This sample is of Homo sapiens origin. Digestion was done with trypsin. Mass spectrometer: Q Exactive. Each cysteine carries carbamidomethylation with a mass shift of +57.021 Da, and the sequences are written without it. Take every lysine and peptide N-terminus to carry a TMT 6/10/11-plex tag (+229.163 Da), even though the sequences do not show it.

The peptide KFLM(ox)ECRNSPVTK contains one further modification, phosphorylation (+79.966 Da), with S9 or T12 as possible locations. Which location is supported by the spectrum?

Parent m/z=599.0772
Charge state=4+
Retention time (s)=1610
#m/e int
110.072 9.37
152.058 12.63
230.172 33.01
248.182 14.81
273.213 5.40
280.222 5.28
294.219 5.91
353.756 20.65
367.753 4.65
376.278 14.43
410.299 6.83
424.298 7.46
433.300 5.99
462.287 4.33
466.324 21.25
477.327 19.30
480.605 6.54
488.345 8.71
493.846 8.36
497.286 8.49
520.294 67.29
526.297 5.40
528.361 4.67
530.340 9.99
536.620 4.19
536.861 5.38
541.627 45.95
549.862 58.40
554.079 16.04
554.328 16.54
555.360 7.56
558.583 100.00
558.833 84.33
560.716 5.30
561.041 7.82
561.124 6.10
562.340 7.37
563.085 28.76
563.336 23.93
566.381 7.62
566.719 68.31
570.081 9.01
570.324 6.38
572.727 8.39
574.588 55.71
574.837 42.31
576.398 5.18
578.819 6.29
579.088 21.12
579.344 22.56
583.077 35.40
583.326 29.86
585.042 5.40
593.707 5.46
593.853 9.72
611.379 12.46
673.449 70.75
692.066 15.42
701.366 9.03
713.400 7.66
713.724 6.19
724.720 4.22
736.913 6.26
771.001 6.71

S9 carries the modification: KFLM(ox)ECRNS(ph)PVTK. Fits S9, not T12: y2+ at 477.327, y3+ at 576.398 and y4+ at 673.449.

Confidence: 99%
Assigned peaks: y4+ at 673.449 | parent-H3PO4++++ at 574.588 | parent-H3PO4++++ iso1 at 574.837 | parent-CH4SO++++ at 583.077 | cleaved tag at 230.172 | parent-CH4SO++++ iso1 at 583.326 | y2+ at 477.327 | y1+ at 376.278 | b3++ at 424.298 | b5++ at 562.340 | b7+++ at 480.605 | b1++ at 294.219 | y3+ at 576.398 | b2++ at 367.753